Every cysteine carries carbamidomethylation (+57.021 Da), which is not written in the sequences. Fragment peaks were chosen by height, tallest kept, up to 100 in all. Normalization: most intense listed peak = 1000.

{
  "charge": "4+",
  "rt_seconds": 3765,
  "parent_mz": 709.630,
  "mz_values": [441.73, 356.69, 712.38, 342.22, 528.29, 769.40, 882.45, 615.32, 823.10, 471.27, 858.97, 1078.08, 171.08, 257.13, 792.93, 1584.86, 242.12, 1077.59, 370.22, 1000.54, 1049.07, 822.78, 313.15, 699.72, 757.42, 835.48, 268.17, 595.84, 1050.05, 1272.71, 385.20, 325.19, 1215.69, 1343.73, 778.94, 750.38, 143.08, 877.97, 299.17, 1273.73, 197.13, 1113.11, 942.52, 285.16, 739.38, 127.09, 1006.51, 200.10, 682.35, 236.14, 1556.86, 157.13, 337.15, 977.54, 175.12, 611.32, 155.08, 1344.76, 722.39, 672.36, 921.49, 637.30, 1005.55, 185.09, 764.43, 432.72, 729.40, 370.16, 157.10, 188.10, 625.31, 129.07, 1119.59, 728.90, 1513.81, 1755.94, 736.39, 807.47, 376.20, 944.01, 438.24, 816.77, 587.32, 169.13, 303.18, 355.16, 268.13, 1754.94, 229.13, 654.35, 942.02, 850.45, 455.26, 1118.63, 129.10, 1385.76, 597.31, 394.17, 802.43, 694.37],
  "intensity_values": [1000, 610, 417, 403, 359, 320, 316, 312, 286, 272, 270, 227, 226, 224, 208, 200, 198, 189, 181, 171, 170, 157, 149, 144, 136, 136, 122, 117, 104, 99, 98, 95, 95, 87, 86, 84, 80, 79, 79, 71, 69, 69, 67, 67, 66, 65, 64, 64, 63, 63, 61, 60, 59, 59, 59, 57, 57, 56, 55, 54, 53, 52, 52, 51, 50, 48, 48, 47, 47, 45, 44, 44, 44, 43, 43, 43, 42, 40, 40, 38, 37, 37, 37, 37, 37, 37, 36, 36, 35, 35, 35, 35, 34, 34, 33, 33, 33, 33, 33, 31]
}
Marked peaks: 127.09 int GP-CO, 129.07 b2, 143.08 int AA, 155.08 int GP, 157.10 int AP[Oxidation]-CO, 171.08 int P[Oxidation]G, 175.12 y1, 185.09 int AP[Oxidation], 200.10 b3, 229.13 y2-NH3, 236.14 y5^2, 242.12 int P[Oxidation]GA, 257.13 b4, 268.13 int GPP[Oxidation], 303.18 y3, 313.15 int P[Oxidation]GAA, 355.16 int P[Oxidation]GPS, 356.69 y8^2, 376.20 y9-H2O^2, 385.20 y9^2, 432.72 y10-H2O^2, 441.73 y10^2, 471.27 y5, 528.29 y6, 597.31 y7-H2O, 611.32 b8, 615.32 y7, 682.35 b9, 694.37 y8-H2O, 699.72 y23^3, 712.38 y8, 739.38 b10, 769.40 y9, 822.78 y28^3, 850.45 y19-NH3^2, 858.97 y19^2, 882.45 y10, 942.02 b22^2, 942.52 b22^2 13C, 944.01 y21^2, 977.54 b23^2, 1000.54 y22^2, 1006.51 b13, 1049.07 y23^2, 1077.59 y24^2, 1113.11 y25^2, 1119.59 b14
Assignment: GAAGLP[Oxidation]GAAGPP[Oxidation]GLP[Oxidation]GPRGILGAP[Oxidation]GPSGPAGAR
Assignment confidence: 65%
Not ruled out: none in contention
Precursor neutral mass: 2834.491 Da

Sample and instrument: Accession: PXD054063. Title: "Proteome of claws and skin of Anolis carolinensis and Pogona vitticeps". The study's record names Anolis carolinensis and Pogona vitticeps. Sample details: material: back skin. The proteins underwent trypsin digestion. Mass spectrometer Orbitrap Exploris 480, fragmentation HCD.